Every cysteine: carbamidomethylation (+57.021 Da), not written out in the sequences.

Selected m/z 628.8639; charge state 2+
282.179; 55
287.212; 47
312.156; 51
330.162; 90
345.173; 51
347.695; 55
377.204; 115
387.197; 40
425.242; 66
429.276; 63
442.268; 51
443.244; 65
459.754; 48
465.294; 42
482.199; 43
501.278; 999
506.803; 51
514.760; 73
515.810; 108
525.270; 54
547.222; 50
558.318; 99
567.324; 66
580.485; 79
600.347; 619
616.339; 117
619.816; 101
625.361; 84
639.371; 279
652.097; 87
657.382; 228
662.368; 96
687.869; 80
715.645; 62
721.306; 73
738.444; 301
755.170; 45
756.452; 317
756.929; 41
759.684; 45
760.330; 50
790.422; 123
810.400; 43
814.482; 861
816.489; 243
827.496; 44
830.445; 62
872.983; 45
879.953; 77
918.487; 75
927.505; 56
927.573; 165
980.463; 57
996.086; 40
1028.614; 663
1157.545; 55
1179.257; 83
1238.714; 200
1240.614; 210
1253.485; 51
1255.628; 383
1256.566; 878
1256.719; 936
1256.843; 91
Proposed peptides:
1) EVTIK(hib)VPAGTR 0.90
Modified residues: hydroxyisobutyrylation on K5 | Calculated monoisotopic mass: 1255.7136 Da | Backbone bonds with an ion: 5 of 10 | Order taken from the database: E1-V2, P7-R11
Fragment ions: 312.156 -> b3-H2O, 330.162 -> b3, 387.197 -> y4-NH3, 425.242 -> b4-H2O, 443.244 -> b4, 501.278 -> y5, 600.347 -> y6, 639.371 -> b5-H2O, 657.382 -> b5, 738.444 -> b6-H2O, 756.452 -> b6, 814.482 -> y7, 927.573 -> y8, 1028.614 -> y9, 1256.719 -> prec

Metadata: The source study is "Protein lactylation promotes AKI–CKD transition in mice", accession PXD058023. Organism: Mus musculus. Conditions of this sample: material: kidney. Digest: trypsin. Data were collected on timsTOF Pro. Charge deconvolution was applied to those fragments whose charge was readable.